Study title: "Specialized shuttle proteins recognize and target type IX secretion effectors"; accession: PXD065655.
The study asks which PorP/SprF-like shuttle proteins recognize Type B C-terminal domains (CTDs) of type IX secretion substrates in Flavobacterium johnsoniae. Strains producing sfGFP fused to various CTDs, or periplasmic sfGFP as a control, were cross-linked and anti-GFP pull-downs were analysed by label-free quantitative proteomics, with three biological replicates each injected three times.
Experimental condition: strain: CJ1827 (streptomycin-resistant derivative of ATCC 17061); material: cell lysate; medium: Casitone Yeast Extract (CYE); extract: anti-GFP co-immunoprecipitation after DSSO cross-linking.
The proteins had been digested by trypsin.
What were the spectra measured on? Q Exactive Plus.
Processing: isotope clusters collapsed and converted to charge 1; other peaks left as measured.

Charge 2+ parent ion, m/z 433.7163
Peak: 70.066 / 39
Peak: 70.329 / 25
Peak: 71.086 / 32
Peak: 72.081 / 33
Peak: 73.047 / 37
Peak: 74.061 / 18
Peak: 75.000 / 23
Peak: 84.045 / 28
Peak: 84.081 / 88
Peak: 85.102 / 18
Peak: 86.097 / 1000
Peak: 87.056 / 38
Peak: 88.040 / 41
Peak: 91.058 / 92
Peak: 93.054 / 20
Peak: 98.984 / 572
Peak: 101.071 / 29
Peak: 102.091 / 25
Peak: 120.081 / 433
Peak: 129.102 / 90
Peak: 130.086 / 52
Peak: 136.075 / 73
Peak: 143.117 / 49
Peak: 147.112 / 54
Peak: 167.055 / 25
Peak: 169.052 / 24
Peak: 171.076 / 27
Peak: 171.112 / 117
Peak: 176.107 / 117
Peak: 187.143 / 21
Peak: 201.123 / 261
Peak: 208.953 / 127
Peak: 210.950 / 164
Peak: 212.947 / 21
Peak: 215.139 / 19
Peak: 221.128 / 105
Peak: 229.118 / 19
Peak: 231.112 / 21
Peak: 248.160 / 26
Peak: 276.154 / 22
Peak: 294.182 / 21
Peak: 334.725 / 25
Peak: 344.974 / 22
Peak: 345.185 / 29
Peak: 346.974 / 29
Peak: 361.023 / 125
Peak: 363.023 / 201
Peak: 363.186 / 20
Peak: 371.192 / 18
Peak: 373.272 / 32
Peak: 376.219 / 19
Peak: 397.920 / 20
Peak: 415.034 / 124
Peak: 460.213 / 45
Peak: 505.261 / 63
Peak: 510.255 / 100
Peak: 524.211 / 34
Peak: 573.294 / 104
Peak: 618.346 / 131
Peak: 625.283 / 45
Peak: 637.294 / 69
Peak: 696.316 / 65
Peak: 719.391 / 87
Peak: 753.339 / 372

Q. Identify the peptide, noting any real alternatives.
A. LGADFSEK
Conf.: 99%

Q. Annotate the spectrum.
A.
* 84.05 = E-H2O immonium
* 84.08 = K-NH3 immonium
* 86.10 = L/I immonium
* 88.04 = D immonium
* 120.08 = F immonium
* 129.10 = y1-H2O
* 130.09 = y1-NH3
* 143.12 = a2
* 147.11 = y1
* 171.11 = b2
* 276.15 = y2
* 363.19 = y3
* 510.26 = y4
* 625.28 = y5
* 696.32 = y6
* 753.34 = y7

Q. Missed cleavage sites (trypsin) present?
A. The peptide contains none.